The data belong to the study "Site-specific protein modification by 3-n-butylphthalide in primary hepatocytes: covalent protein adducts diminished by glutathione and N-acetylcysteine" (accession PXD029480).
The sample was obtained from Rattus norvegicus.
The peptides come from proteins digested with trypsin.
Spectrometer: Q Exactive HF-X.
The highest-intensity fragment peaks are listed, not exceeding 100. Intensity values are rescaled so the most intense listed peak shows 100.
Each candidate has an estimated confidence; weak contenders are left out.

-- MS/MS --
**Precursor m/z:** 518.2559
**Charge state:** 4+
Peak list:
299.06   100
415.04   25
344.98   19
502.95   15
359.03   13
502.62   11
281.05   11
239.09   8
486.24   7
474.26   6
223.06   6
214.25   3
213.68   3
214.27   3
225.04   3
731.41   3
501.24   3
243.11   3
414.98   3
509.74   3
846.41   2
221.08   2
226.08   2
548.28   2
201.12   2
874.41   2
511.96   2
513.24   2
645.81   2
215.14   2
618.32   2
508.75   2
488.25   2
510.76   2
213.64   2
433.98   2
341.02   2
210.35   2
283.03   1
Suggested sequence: unassigned
Precursor neutral mass: 2068.994 Da